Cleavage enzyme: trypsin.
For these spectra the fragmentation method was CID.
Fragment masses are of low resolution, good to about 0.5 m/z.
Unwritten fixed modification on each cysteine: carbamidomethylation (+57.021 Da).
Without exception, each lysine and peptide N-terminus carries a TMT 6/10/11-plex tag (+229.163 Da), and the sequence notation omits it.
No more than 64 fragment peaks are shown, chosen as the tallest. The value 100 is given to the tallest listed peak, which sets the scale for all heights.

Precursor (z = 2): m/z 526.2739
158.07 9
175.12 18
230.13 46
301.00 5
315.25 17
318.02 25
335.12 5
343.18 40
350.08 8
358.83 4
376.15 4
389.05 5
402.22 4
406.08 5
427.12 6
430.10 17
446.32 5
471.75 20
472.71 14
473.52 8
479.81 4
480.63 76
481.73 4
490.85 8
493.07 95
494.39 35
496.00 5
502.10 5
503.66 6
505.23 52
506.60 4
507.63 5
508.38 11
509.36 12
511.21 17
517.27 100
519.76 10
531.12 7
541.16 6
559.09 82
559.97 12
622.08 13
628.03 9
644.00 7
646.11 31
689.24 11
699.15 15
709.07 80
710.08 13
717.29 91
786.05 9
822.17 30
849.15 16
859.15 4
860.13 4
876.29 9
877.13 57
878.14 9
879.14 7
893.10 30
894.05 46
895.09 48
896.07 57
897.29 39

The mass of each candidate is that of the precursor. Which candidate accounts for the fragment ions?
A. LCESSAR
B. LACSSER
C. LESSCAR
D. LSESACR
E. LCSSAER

LSESACR, candidate D. b and y ions matched: 5 for A, 4 for B, 9 for C, 12 for D and 5 for E.

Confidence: confident, 99%
Peak labels: 175.12 is y1 | 335.12 is y2 | 406.08 is y3 | 493.07 is y4 | 622.08 is y5 | 709.07 is y6 | 343.18 is b1 | 430.10 is b2 | 559.09 is b3 | 646.11 is b4 | 717.29 is b5 | 877.13 is b6 | 158.07 is y1-17 | 318.02 is y2-17 | 389.05 is y3-17 | 541.16 is b3-18 | 628.03 is b4-18 | 699.15 is b5-18 | 859.15 is b6-18 | 315.25 is a1 | 402.22 is a2 | 531.12 is a3 | 689.24 is a5 | 517.27 is p-18^2 | 559.97 is b3+i | 710.08 is y6+i | 878.14 is b6+i